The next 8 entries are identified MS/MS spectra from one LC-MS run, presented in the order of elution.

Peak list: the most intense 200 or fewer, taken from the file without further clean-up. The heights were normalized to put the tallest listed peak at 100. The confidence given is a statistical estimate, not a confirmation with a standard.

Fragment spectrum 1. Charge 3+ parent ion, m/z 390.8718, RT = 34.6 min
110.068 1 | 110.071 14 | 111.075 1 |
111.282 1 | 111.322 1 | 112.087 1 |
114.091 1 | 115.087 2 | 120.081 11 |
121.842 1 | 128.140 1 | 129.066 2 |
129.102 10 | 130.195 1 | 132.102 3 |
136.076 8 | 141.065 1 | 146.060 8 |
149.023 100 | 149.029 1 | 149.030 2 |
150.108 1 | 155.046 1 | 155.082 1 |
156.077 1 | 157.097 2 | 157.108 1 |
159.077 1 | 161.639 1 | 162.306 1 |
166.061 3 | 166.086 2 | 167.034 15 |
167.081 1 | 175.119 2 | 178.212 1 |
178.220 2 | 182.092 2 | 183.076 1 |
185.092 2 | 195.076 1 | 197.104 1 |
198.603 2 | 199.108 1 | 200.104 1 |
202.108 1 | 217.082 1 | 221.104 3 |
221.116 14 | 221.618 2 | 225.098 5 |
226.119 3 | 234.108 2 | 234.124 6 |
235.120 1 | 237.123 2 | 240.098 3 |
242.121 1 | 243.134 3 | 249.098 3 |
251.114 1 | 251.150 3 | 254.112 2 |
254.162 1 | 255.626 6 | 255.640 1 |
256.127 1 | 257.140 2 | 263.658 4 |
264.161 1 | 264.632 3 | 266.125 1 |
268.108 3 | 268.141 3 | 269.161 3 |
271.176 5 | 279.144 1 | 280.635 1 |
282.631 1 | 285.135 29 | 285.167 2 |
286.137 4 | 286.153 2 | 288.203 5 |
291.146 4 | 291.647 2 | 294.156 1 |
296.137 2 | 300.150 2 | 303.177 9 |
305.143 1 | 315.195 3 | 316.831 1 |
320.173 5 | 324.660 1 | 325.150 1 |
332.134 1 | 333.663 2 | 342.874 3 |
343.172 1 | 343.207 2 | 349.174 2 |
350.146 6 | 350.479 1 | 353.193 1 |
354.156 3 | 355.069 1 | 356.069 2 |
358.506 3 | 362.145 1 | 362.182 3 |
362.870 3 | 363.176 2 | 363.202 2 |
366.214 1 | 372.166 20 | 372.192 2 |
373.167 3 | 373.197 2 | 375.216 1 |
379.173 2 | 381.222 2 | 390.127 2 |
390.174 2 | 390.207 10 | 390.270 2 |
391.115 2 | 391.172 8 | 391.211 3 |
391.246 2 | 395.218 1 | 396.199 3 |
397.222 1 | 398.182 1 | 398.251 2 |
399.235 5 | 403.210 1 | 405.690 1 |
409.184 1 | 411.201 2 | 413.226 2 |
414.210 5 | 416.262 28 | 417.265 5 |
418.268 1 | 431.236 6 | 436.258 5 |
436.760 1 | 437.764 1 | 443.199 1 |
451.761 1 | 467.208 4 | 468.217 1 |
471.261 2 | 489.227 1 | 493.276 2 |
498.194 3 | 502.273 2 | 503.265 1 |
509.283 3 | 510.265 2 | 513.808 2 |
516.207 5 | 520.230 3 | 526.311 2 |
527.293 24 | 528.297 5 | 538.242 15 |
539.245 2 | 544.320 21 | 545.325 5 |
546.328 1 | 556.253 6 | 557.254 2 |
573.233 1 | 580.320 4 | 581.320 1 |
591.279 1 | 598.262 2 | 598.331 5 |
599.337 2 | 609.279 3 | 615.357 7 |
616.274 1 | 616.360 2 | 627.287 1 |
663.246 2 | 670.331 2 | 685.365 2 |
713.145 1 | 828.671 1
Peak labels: y1 +L at 132.102, y2 +R at 288.203, y3 +Q at 416.262, y4 +Q at 544.320, y5 +A at 615.357, b2 +FH at 285.135, b3 +S at 372.166, b5 +PS at 556.253, b6 +A at 627.287, y1-H2O at 114.091, y2-NH3 at 271.176, y3-H2O at 398.251, y3-NH3 at 399.235, y4-H2O at 526.311, y4-NH3 at 527.293, y5-NH3 at 598.331, y6-NH3 at 685.365, y9-H2O^2 at 503.265, b3-H2O at 354.156, b5-H2O at 538.242, b6-H2O at 609.279, b6-H2O^2 at 305.143, a2 at 257.140, internal PSA at 256.127, internal HSPS at 409.184, internal QQR at 413.226, immonium H at 110.071, immonium R-NH3 at 112.087, immonium F at 120.081, immonium H isotope at 111.075, b2 isotope at 286.137, b3 isotope at 373.167, y3 isotope at 417.265, y3 2nd isotope at 418.268, y4-NH3 isotope at 528.297, b5-H2O isotope at 539.245, y4 isotope at 545.325, y4 2nd isotope at 546.328, b5 isotope at 557.254, y5-NH3 isotope at 599.337, y5 isotope at 616.360
Proposed peptide: FHSPSAQQRL
Match probability: 99%
Lower-ranked matches: none close

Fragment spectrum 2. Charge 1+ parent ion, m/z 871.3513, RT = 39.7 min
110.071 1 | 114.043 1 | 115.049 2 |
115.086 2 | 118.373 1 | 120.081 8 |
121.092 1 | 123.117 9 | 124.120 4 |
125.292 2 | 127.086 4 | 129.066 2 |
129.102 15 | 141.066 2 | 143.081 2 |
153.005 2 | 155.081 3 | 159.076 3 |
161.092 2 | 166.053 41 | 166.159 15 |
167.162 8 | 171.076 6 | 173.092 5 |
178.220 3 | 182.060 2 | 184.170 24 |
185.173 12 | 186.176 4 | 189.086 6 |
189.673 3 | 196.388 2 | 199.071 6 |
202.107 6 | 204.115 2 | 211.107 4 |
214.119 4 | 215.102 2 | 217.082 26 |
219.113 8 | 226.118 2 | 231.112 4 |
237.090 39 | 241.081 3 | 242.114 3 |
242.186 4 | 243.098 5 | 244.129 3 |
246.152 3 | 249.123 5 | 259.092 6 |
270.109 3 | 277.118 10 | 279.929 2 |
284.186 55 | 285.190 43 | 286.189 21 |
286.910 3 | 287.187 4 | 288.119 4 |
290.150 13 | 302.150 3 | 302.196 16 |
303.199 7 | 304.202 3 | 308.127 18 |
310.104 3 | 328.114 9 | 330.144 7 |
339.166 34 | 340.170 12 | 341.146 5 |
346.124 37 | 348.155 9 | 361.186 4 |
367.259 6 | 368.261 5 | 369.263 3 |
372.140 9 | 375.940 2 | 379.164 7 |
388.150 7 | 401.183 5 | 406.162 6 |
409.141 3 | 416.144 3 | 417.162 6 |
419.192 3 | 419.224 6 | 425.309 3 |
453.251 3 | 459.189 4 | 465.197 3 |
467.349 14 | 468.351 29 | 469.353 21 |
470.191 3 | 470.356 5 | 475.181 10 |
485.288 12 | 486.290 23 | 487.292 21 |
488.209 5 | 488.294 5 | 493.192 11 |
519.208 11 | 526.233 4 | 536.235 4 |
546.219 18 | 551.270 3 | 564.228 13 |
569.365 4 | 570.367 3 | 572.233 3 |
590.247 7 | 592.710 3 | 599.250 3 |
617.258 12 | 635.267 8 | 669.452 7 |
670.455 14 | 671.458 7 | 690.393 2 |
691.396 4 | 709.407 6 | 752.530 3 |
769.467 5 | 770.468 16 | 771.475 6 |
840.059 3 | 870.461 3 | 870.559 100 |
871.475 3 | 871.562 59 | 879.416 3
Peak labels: y1 +M[Oxidation] at 166.053, y2 +A at 237.090, y3 +A at 308.127, y4 +A at 379.164, y5 +F at 526.233, b2 +SE at 217.082, b3 +E at 346.124, b4 +F at 493.192, b5 +A at 564.228, b6 +A at 635.267, y2-CH4SO at 173.092, y3-CH4SO at 244.129, b4-H2O at 475.181, b5-H2O at 546.219, b6-H2O at 617.258, a2 at 189.086, a4 at 465.197, a5 at 536.235, internal AAA at 214.119, internal FAA at 290.150, internal EFA-H2O at 330.144, internal EFA at 348.155, internal FAAA at 361.186, internal EEF-H2O at 388.150, internal EEF at 406.162, internal EFAA at 419.192, immonium F at 120.081
Proposed peptide: SEEFAAAM[Oxidation]
Match probability: 99%
Lower-ranked matches: none close

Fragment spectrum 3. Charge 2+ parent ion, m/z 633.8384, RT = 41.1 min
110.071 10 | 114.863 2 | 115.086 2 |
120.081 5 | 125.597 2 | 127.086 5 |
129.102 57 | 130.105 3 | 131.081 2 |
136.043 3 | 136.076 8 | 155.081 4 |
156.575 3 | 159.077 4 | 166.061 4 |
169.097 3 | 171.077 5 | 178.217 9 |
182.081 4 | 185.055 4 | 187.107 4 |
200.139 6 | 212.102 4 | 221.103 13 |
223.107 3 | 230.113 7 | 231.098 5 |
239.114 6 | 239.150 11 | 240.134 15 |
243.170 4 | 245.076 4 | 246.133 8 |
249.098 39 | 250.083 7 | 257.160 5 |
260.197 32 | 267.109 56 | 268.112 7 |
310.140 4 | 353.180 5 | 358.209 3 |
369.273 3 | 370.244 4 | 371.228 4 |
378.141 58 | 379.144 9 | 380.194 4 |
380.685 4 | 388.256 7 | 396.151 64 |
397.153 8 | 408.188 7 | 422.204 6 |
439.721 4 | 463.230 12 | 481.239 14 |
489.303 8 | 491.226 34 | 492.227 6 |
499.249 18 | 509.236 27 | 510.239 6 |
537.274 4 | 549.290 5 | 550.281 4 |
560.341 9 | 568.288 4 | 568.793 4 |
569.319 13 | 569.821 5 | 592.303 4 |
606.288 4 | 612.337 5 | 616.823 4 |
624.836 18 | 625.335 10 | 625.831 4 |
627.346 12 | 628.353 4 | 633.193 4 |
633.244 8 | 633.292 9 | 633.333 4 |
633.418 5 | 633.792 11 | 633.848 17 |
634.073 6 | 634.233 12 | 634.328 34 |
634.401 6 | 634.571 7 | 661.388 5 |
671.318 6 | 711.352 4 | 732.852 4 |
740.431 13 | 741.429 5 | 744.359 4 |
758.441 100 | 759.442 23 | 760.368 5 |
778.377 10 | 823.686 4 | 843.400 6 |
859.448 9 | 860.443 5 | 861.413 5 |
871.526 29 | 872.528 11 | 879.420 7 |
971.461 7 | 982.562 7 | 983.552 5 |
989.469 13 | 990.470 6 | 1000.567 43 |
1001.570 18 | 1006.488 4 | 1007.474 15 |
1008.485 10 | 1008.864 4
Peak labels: y2 +KL at 260.197, y3 +Q at 388.256, y4 +T at 489.303, y5 +A at 560.341, y6 +T at 661.388, y7 +P at 758.441, y8 +L at 871.526, y9 +E at 1000.567, y10^2 +H at 569.319, b2 +EH at 267.109, b3 +E at 396.151, b4 +L at 509.236, b5 +P at 606.288, b7 +TA at 778.377, b8 +T at 879.420, b9 +Q at 1007.474, b10^2 +K at 568.288, y2-NH3 at 243.170, y3-H2O at 370.244, y3-NH3 at 371.228, y7-H2O at 740.431, y9-H2O at 982.562, b2-H2O at 249.098, b3-H2O at 378.141, b4-H2O at 491.226, b7-H2O at 760.368, b7-H2O^2 at 380.685, b8-H2O at 861.413, b9-H2O at 989.469, a2 at 239.114, a4 at 481.239, prec-H2O^2 at 624.836, internal TQ-H2O at 212.102, internal TQ at 230.113, internal QK at 257.160, internal TQK at 358.209, internal HEL at 380.194, internal PTATQ at 499.249, internal PTATQK at 627.346, immonium H at 110.071, b2 isotope at 268.112, b3-H2O isotope at 379.144, b3 isotope at 397.153, b4-H2O isotope at 492.227, b4 isotope at 510.239, b10^2 isotope at 568.793, y10^2 isotope at 569.821, prec-H2O^2 isotope at 625.335, prec-H2O^2 2nd isotope at 625.831, internal PTATQK isotope at 628.353, y7-H2O isotope at 741.429, y7 isotope at 759.442, y8 isotope at 872.528, b9-H2O isotope at 990.470, y9 isotope at 1001.570, b9 isotope at 1008.485
Proposed peptide: EHELPTATQKL
Match probability: 99%
Lower-ranked matches: none close

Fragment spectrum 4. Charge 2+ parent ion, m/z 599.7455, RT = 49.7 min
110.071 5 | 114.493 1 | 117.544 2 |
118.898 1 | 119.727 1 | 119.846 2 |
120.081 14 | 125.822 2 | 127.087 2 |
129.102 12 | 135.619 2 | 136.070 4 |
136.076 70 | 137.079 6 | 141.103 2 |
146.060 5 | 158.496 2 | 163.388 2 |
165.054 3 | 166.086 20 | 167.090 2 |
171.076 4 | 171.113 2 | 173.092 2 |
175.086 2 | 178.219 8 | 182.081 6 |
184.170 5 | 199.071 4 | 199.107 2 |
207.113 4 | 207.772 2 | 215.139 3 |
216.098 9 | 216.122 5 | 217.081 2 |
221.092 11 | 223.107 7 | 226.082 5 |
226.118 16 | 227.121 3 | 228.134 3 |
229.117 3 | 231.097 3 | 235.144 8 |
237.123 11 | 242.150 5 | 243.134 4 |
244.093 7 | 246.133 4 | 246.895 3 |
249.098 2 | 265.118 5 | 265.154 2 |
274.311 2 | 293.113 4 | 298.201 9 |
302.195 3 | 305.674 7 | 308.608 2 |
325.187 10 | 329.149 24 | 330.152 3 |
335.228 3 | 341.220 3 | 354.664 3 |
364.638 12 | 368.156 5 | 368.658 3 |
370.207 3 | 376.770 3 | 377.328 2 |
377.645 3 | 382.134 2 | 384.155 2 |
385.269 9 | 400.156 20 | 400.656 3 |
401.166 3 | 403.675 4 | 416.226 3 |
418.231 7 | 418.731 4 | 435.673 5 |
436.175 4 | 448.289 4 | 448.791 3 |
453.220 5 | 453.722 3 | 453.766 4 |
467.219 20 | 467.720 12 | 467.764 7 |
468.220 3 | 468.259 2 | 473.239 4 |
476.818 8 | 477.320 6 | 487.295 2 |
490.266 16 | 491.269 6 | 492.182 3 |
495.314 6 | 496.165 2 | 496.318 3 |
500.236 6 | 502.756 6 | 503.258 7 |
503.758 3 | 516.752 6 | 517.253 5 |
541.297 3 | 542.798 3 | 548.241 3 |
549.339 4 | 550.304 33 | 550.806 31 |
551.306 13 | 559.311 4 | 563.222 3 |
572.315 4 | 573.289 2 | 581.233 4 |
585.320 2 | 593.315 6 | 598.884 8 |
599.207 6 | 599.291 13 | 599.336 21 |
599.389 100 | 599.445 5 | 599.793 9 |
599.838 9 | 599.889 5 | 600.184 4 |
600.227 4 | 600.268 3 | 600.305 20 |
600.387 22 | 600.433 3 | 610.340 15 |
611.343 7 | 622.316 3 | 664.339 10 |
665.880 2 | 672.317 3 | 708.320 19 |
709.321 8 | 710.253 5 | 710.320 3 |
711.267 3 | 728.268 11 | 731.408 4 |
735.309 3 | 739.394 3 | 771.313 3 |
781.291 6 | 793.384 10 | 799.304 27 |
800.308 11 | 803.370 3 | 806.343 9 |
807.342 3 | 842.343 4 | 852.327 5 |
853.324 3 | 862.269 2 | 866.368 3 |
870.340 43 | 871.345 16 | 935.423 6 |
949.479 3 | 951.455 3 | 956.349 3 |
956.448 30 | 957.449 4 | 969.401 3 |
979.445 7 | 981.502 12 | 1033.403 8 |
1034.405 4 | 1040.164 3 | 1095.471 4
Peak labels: y1 +F at 166.086, y2 +Y at 329.149, b3 +EHD at 382.134, b5 +QA at 581.233, b6 +M[Oxidation] at 728.268, b6^2 at 364.638, b7 +A at 799.304, b7^2 at 400.156, b8 +A at 870.340, b8^2 at 435.673, b9 +Y at 1033.403, b2-H2O at 249.098, b4-H2O at 492.182, b5-H2O at 563.222, b6-H2O at 710.253, b7-CH4SO at 735.309, b7-H2O at 781.291, b8-CH4SO at 806.343, b8-H2O at 852.327, b9-CH4SO at 969.401, a7 at 771.313, a8 at 842.343, immonium H at 110.071, immonium F at 120.081, immonium Y at 136.076, immonium Y isotope at 137.079, y1 isotope at 167.090, y2 isotope at 330.152, b7^2 isotope at 400.656, b8^2 isotope at 436.175, b7 isotope at 800.308, b8-CH4SO isotope at 807.342, b8-H2O isotope at 853.324, b8 isotope at 871.345, b9 isotope at 1034.405
Proposed peptide: EHDQAM[Oxidation]AAYF
Match probability: 99%
Lower-ranked matches: none close

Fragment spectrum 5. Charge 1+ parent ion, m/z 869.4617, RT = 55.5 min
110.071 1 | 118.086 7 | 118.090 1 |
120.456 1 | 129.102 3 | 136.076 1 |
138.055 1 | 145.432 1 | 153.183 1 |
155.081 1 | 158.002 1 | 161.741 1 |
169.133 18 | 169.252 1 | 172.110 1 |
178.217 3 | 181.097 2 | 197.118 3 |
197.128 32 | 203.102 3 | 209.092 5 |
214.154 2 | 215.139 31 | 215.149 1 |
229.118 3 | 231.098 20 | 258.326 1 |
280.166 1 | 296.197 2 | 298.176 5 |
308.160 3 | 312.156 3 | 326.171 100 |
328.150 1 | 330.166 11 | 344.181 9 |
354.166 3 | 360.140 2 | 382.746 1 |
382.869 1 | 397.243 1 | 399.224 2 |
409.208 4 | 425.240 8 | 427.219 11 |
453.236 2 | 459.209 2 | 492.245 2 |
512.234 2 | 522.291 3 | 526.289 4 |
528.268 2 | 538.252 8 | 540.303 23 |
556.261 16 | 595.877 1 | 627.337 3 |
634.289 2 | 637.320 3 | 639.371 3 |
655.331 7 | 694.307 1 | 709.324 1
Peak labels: y1 +V at 118.086, y2 +P at 215.139, y3 +E at 344.181, y5 +PV at 540.303, y6 +V at 639.371, b2 +TE at 231.098, b3 +V at 330.166, b4 +P at 427.219, b5 +V at 526.289, b6 +E at 655.331, y2-H2O at 197.128, y3-H2O at 326.171, y4-H2O at 425.240, y5-H2O at 522.291, b4-H2O at 409.208, b6-H2O at 637.320, a2 at 203.102, a4 at 399.224, a6 at 627.337, internal VPV at 296.197
Proposed peptide: TEVPVEPV
Match probability: 99%
Lower-ranked matches: none close

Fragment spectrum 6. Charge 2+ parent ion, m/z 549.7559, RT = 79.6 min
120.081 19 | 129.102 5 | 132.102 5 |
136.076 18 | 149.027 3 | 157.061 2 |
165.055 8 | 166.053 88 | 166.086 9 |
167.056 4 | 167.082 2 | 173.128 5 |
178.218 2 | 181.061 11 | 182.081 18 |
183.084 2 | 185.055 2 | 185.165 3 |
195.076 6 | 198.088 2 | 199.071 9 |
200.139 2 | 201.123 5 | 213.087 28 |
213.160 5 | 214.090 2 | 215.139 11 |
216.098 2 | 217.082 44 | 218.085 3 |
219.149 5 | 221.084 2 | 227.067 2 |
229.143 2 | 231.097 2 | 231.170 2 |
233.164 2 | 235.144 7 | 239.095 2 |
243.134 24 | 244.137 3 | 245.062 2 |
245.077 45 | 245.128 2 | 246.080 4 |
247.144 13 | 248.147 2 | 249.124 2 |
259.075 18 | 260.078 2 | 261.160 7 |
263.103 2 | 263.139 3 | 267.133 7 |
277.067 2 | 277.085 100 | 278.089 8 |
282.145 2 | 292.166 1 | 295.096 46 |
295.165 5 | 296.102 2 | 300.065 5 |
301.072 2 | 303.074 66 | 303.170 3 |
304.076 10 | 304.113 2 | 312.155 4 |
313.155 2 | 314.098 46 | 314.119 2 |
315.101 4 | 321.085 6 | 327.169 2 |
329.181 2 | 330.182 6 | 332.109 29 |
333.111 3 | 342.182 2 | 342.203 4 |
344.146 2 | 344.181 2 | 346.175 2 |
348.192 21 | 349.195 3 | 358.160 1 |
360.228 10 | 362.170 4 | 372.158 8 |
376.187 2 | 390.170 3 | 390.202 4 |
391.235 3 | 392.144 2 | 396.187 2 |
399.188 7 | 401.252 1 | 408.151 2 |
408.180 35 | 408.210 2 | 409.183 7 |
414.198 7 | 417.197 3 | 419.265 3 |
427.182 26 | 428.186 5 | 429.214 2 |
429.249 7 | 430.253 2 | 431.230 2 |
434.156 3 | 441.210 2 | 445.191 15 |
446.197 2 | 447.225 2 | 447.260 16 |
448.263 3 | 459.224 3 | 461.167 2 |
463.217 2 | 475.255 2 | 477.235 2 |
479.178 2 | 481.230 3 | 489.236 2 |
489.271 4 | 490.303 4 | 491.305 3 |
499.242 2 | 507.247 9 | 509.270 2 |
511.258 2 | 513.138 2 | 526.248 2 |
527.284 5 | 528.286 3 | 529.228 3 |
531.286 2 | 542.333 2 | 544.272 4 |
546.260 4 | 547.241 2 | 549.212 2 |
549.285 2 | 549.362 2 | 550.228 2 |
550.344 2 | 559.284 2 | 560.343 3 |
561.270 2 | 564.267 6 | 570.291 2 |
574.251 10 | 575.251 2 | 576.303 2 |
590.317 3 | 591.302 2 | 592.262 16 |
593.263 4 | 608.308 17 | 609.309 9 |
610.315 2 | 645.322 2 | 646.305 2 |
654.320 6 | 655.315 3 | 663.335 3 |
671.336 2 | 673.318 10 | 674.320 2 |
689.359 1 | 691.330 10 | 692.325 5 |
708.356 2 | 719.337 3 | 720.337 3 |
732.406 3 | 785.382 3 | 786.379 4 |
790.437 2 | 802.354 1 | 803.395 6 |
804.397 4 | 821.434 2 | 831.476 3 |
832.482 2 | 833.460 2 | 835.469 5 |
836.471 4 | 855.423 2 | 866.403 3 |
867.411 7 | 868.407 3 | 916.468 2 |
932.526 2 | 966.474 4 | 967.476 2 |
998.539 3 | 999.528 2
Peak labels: y1 +M[Oxidation] at 166.053, y2 +E at 295.096, y3 +I at 408.180, y4 +V at 507.247, y5 +F at 654.320, b2 +DE at 245.077, b3 +S at 332.109, b4 +L at 445.191, b5 +F at 592.262, b6 +V at 691.330, y2-CH4SO at 231.097, y2-H2O at 277.085, y3-CH4SO at 344.181, y3-H2O at 390.170, y4-H2O at 489.236, y5-CH4SO at 590.317, y7-CH4SO at 790.437, b2-H2O at 227.067, b3-H2O at 314.098, b4-H2O at 427.182, b5-H2O at 574.251, b6-H2O at 673.318, a2 at 217.082, a3 at 304.113, a4 at 417.197, a5 at 564.267, a6 at 663.335, internal SL-CO at 173.128, internal VI-CO at 185.165, internal SL at 201.123, internal VI at 213.160, internal IE-CO at 215.139, internal FV-CO at 219.149, internal LF-CO at 233.164, internal IE at 243.134, internal FV at 247.144, internal LF at 261.160, internal SLF-H2O at 330.182, internal VIE at 342.203, internal SLF at 348.192, internal LFV at 360.228, internal SLFV at 447.260, internal ESLF at 477.235, internal FVIE at 489.271, immonium F at 120.081, y1 isotope at 167.056, a2 isotope at 218.085, internal IE isotope at 244.137, b2 isotope at 246.080, internal FV isotope at 248.147, y2-H2O isotope at 278.089, y2 isotope at 296.102, b3-H2O isotope at 315.101, b3 isotope at 333.111, internal SLF isotope at 349.195, y3 isotope at 409.183, b4-H2O isotope at 428.186, b4 isotope at 446.197, internal SLFV isotope at 448.263, b5-H2O isotope at 575.251, b5 isotope at 593.263, b6-H2O isotope at 674.320
Proposed peptide: DESLFVIEM[Oxidation]
Match probability: 99%
Lower-ranked matches: none close

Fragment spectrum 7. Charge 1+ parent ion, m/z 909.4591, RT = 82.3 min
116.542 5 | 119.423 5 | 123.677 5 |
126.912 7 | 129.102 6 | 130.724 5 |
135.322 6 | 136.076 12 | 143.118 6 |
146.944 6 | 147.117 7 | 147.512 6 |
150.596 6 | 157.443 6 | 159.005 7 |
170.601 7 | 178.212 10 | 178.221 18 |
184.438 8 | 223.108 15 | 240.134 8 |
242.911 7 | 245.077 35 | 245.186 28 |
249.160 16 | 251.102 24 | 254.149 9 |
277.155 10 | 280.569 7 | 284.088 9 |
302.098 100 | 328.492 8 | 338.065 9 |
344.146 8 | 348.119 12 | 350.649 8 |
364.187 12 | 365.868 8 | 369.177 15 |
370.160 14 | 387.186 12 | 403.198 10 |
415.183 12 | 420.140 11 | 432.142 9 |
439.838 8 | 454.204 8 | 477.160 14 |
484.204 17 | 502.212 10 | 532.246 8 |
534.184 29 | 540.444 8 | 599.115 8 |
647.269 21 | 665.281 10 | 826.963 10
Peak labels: y2 +IL at 245.186, b2 +DE at 245.077, b3 +G at 302.098, b4 +I at 415.183, b5 +S at 502.212, b6 +Y at 665.281, b5-H2O at 484.204, b6-H2O at 647.269, a4 at 387.186, internal ISY at 364.187, immonium Y at 136.076
Proposed peptide: DEGISYIL
Match probability: 99%
Lower-ranked matches: none close

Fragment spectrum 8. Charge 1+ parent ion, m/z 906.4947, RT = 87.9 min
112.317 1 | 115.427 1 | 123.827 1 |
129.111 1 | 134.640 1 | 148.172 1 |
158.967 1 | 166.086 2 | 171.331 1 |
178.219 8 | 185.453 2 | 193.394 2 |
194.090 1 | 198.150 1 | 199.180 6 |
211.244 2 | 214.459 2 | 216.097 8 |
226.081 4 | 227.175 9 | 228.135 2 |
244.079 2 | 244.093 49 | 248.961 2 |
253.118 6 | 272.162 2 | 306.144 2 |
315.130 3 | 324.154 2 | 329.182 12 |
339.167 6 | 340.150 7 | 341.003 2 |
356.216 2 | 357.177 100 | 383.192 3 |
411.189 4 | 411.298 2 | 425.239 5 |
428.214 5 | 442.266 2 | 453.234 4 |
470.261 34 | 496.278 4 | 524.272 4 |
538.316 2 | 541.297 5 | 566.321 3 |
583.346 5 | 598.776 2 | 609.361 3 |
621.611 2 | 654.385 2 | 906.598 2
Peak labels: y1 +F at 166.086, y2 +S at 253.118, y3 +A at 324.154, b2 +NE at 244.093, b3 +L at 357.177, b4 +L at 470.261, b5 +I at 583.346, b6 +A at 654.385, y3-H2O at 306.144, b4-NH3 at 453.234, b5-NH3 at 566.321, a2 at 216.097, a3 at 329.182, a4 at 442.266, internal LL-CO at 199.180, internal LL at 227.175, internal IAS at 272.162, internal ELL at 356.216, internal LLIA at 411.298
Proposed peptide: NELLIASF
Match probability: 99%
Lower-ranked matches: none close

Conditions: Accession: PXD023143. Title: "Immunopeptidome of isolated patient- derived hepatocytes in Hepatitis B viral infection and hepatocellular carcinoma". Taxon: Homo sapiens. Experimental condition: extract: HLA-I bound peptides (immunoprecipitation). Proteolytic digestion was not part of the sample preparation. Run on Orbitrap Fusion Lumos, fragmented with HCD.